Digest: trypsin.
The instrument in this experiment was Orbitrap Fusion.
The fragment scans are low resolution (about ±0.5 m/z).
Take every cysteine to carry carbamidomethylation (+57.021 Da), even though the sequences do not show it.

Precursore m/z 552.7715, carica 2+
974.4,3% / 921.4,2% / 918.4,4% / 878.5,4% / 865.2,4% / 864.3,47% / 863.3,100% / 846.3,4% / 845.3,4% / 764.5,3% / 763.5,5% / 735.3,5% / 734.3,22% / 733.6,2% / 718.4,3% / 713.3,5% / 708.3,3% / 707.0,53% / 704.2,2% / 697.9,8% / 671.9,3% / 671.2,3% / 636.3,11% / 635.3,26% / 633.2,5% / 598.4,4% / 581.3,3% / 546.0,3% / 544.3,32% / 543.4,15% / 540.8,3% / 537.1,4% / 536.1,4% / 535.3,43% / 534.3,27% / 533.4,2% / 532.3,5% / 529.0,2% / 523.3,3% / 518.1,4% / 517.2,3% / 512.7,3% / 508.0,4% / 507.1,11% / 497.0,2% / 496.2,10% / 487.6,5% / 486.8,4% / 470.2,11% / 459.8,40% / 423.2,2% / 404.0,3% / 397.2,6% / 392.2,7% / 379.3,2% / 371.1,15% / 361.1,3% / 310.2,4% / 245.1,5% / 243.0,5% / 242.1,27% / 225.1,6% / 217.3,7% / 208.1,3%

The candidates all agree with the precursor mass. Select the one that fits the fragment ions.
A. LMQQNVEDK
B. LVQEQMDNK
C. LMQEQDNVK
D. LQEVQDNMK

D, namely LQEVQDNMK. Totals of matched b and y ions: 2 for A, 6 for B, 2 for C and 11 for D.

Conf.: 99%
Matched peaks: y3 +NMK 392.2 | y4 +D 507.1 | y5 +Q 635.3 | y6 +V 734.3 | y7 +E 863.3 | y8++ +Q 496.2 | b2 +LQ 242.1 | b3 +E 371.1 | b4 +V 470.2 | b5 +Q 598.4 | b6 +D 713.3 | y7-H2O 845.3 | y7-NH3 846.3 | y8-NH3 974.4 | b2-NH3 225.1 | b5-NH3 581.3 | y4 13C 508.0 | y5 13C 636.3 | y6 13C 735.3 | y7 13C 864.3